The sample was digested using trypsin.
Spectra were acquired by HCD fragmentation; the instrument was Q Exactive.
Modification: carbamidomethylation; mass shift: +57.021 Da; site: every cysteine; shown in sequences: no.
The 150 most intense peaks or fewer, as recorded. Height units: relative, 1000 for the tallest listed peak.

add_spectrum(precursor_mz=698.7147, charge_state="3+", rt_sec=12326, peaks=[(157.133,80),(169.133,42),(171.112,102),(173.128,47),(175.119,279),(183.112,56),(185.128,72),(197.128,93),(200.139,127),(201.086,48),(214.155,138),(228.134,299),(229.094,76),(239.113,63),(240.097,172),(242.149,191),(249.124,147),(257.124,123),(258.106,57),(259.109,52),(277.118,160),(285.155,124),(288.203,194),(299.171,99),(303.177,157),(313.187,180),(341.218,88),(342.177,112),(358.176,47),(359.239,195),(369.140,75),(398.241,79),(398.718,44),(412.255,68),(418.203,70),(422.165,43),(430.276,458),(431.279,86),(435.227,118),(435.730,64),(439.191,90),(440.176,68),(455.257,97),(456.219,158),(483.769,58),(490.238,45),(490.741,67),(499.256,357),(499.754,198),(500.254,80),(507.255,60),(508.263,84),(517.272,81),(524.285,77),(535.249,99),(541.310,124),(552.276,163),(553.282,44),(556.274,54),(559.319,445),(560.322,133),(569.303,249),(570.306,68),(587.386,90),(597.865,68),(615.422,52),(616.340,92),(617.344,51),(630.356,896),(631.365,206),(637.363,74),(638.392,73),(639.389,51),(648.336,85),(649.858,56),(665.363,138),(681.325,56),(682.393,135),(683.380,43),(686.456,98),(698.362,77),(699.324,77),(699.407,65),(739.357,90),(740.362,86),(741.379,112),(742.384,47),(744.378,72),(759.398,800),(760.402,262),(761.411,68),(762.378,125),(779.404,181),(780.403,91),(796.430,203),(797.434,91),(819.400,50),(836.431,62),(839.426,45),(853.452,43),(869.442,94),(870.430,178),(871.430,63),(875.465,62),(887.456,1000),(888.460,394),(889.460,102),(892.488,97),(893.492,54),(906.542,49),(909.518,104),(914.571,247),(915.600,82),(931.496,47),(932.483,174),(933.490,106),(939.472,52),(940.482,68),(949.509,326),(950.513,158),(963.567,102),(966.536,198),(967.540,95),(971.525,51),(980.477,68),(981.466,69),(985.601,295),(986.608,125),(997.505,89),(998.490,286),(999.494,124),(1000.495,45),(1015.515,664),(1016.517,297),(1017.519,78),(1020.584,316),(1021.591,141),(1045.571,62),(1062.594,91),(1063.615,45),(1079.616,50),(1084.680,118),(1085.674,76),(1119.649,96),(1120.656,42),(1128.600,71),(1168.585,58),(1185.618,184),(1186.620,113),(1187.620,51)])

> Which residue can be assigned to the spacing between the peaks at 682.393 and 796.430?
The step is 114.037; asparagine (N) has residue mass 114.043 and matches it.

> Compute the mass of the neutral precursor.
It comes to 2093.122 Da, via (m/z − 1.00728) × 3.

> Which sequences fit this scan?
#1 LNNNLLNLGIQQEAEAALR - very strong

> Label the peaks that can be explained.
887.456 y8, 630.356 y6, 759.398 y7, 1015.515 y9, 430.276 y4, 559.319 y5, 888.460 y8 iso1, 499.256 y9-H2O²⁺, 949.509 b9-NH3, 228.134 b2, 1016.517 y9 iso1, 998.490 y9-NH3, 175.119 y1, 760.402 y7 iso1, 569.303 b5, 631.365 y6 iso1, 796.430 b7, 966.536 b9, 499.754 y9-H2O²⁺ iso1, 359.239 y3, 288.203 y2, 242.149 int. IQ, 1185.618 y11, 779.404 b7-NH3, 870.430 y8-NH3, 240.097 int. QE-H2O, 552.276 b5-NH3, 456.219 b4, 950.513 b9-NH3 iso1, 665.363 b6-NH3, 214.155 int. IQ-CO, 682.393 b6, 560.322 y5 iso1, 200.139 a2, 999.494 y9-NH3 iso1, 285.155 int. NLG, 541.310 y5-H2O, 257.124 int. QQ, 435.227 y8-H2O²⁺, 1186.620 y11 iso1, 342.177 b3, 909.518 b8, 889.460 y8 iso2, 171.112 int. LG, 299.171 int. GIQ, 455.257 int. NNLL, 892.488 b8-NH3, 967.540 b9 iso1, 869.442 y8-H2O, 1062.594 b10-NH3, 797.434 b7 iso1, 780.403 b7-NH3 iso1, 439.191 b4-NH3, 997.505 y9-H2O, 341.218 int. NLL, 431.279 y4 iso1, 508.263 y9²⁺, 500.254 y9-H2O²⁺ iso2, 157.133 int. AL-CO, 398.241 int. LNLG, 1017.519 y9 iso2, 229.094 int. NN, 185.128 int. AL, 1128.600 y10, 570.306 b5 iso1, 412.255 int. LGIQ, 761.411 y7 iso2, 435.730 y8-H2O²⁺ iso1, 871.430 y8-NH3 iso1, 1168.585 y11-NH3, 258.106 int. QE, 649.858 y12²⁺, 893.492 b8-NH3 iso1, 1187.620 y11 iso2, 1079.616 b10, 201.086 int. EA, 1000.495 y9-NH3 iso2, 553.282 b5-NH3 iso1

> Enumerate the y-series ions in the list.
y1, y2, y3, y4, y5, y6, y7, y8, y9, y10, y11 and y12.